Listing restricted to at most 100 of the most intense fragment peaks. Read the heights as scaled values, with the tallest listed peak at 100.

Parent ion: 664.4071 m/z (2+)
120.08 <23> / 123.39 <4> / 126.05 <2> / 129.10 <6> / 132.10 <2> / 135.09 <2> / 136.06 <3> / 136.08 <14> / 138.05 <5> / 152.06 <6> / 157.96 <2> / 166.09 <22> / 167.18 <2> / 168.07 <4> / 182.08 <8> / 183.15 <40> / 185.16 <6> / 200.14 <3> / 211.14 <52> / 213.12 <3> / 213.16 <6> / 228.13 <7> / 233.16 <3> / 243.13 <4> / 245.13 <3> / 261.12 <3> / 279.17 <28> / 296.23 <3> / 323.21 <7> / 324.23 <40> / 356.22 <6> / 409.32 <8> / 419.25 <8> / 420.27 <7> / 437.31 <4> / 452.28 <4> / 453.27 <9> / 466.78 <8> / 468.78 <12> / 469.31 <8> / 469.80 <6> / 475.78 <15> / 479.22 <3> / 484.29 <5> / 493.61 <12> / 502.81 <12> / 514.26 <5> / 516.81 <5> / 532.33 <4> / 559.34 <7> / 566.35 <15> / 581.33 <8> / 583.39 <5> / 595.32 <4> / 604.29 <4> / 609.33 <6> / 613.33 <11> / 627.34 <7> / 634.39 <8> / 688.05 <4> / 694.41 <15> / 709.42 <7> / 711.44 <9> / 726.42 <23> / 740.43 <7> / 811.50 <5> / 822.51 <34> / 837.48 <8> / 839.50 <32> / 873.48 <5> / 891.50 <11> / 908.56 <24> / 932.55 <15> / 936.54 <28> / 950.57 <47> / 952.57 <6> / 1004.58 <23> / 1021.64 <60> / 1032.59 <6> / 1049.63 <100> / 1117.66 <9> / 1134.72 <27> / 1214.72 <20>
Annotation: 120.08 [immonium F]; 166.09 [y1]; 183.15 [a2]; 185.16 [internal VI-CO]; 200.14 [internal QV-CO]; 211.14 [b2]; 213.16 [internal VI]; 228.13 [internal QV]; 243.13 [internal LE]; 279.17 [y2]; 296.23 [a3]; 324.23 [b3]; 409.32 [a4]; 437.31 [b4]; 453.27 [internal PLLE]; 466.78 [b8-H2O(2+)]; 469.31 [internal KQVI]; 475.78 [b8(2+)]; 484.29 [internal QKQV]; 514.26 [internal EQKQ]; 516.81 [b9-NH3(2+)]; 566.35 [b5]; 634.39 [y5]; 694.41 [b6]; 822.51 [b7]; 873.48 [y7-H2O]; 891.50 [y7]; 932.55 [b8-H2O]; 950.57 [b8]; 1004.58 [y8]; 1021.64 [a9]; 1049.63 [b9]; 1117.66 [y9]; 1214.72 [y10]
Top candidate: LPLLEQKQVIF
P(correct): 0.99
Mods: none
Calculated mass: 1326.7911 Da
Mass error: +6.4 ppm
From protein: Nuclear pore complex protein Nup85 (NUP85, Q9BW27)
Protein's organism: Homo sapiens

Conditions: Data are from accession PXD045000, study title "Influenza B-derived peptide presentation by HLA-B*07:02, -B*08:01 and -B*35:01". The specimen is from Homo sapiens. Recorded for this sample: strain: C1R.B*35:01; material: B-lymphoblastoid cells; genotype: transfected with HLA-B*35:01; treatment: uninfected; extract: HLA class I peptides immunopurified with W6/32 antibody; fraction: pool 4. No enzymatic digestion preceded the measurement of these peptides. Mass spectrometer: Q Exactive.